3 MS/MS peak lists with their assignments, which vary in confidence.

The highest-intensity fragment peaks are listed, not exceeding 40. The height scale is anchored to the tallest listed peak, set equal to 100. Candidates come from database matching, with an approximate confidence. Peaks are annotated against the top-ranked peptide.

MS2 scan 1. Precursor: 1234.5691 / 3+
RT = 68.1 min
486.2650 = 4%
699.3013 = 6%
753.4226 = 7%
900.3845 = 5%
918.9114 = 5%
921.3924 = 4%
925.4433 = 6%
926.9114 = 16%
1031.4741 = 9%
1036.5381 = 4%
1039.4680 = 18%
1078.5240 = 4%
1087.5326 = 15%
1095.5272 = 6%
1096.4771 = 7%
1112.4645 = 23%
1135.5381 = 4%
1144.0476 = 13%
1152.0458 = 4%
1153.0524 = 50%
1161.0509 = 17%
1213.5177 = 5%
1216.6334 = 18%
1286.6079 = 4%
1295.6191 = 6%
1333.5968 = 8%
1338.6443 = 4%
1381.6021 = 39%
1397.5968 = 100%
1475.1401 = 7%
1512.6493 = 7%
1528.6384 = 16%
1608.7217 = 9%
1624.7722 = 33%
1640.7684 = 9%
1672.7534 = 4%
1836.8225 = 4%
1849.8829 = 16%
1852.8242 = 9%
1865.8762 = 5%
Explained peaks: {"y8": 900.3845, "y10": 1112.4645, "y11": 1213.5177, "y13": 1397.5968, "y13 2+": 699.3013, "y14": 1528.6384, "y17": 1852.8242, "y17 2+": 926.9114, "y19 2+": 1039.4680, "y29 2+": 1475.1401, "y32 2+": 1608.7217, "b4": 486.2650, "b7": 753.4226, "b10": 1036.5381, "b13": 1338.6443, "b17": 1624.7722, "b19": 1849.8829, "b19 2+": 925.4433, "b22 2+": 1087.5326, "b23 2+": 1153.0524, "b26 2+": 1295.6191, "y13-CH4SO": 1333.5968, "b22-H2O 2+": 1078.5240, "b23-H2O 2+": 1144.0476, "b26-H2O 2+": 1286.6079}
Candidate: VRTEPGIGPEGNMGTGAPQPNLMPSTPDSGM[Oxidation]YSPSR
Reliability: probable
Calculated monoisotopic mass: 3700.6920 Da
Precursor mass error: -1.8 ppm
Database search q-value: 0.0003
Stretches of unproven order: V1-E4, P5-I7, G8-E10, G11-M13, G14-A17, P18-Q19, P20-L22, P24-S25, P27-D28, S29-R36

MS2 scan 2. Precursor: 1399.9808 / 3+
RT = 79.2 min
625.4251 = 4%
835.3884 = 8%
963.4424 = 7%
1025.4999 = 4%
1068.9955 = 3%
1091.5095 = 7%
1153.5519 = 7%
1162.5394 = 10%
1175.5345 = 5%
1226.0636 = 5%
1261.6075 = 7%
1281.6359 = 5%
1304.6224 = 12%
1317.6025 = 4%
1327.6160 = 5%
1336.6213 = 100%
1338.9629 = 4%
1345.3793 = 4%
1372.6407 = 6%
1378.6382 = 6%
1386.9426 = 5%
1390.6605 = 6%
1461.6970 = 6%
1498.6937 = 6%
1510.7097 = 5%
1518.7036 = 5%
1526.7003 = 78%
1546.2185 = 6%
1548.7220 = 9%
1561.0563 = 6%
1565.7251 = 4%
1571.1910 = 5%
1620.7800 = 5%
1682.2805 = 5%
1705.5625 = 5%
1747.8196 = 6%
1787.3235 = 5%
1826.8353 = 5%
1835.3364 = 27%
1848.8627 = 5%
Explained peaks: {"y7": 835.3884, "y8": 963.4424, "y9": 1091.5095, "y10": 1162.5394, "y11": 1261.6075, "y12": 1390.6605, "y13": 1461.6970, "y14": 1548.7220, "y16": 1747.8196, "y22 2+": 1175.5345, "y25 2+": 1336.6213, "y35 2+": 1835.3364, "b11": 1025.4999, "b12": 1153.5519, "b15": 1526.7003, "b18": 1848.8627, "b24 2+": 1226.0636, "b30 2+": 1518.7036, "b33 2+": 1682.2805, "b36 2+": 1826.8353, "y12-H2O": 1372.6407, "y25-CH4SO 2+": 1304.6224, "y25-H2O 2+": 1327.6160, "b14-NH3": 1378.6382}
Candidate: DRVSAPPGSSAQQNMPPQMM[Oxidation]GGPIQASAEVAQQGTMWQGR
Reliability: possible
Alternatives: DRVSAPPGSSAQQNMPPQM[Oxidation]MGGPIQASAEVAQQGTMWQGR (unlikely)
Localization is not certain.

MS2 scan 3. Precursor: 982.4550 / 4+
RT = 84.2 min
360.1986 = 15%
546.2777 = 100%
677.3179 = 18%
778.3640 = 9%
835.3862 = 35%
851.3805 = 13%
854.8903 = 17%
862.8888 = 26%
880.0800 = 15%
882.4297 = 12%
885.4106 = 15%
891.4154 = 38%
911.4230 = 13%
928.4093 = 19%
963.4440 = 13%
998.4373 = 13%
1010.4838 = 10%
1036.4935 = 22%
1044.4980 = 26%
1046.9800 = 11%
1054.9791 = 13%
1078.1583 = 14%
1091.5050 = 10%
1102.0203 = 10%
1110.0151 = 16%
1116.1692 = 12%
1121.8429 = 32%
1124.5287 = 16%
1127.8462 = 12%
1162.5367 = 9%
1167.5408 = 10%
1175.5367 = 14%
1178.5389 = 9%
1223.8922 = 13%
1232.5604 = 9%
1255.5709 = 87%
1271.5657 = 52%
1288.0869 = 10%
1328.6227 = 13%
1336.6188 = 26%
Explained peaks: {"y3": 360.1986, "y4": 546.2777, "y5": 677.3179, "y6": 778.3640, "y7": 835.3862, "y8": 963.4440, "y9": 1091.5050, "y10": 1162.5367, "y20 2+": 1036.4935, "y21 2+": 1102.0203, "y22 2+": 1175.5367, "y24 2+": 1288.0869, "y25 2+": 1336.6188, "b10": 882.4297, "b11": 1010.4838, "b12": 1124.5287, "b13": 1255.5709}
Candidate: VSAPPGSSAQQNMPPQM[Oxidation]MGGPIQASAEVAQQGTMWQGR
Reliability: possible
Alternatives: VSAPPGSSAQQNMPPQMM[Oxidation]GGPIQASAEVAQQGTMWQGR (unlikely); VSAPPGSSAQQNM[Oxidation]PPQMMGGPIQASAEVAQQGTMWQGR (unlikely)
Localization is not certain.

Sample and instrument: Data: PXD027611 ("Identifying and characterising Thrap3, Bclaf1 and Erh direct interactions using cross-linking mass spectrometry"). The sample was obtained from Mus musculus. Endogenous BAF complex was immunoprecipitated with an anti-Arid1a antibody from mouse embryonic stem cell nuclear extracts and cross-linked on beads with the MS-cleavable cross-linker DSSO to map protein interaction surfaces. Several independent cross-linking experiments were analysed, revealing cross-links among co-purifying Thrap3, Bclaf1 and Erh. Sample details: strain: mouse embryonic stem cells; material: nuclear extract; treatment: DSSO cross-linking; extract: anti-ARID1A immunoprecipitation, high-pH reversed-phase fractionated. Peptides were generated by digestion with trypsin. Instrument and fragmentation method: Orbitrap Fusion Lumos, CID.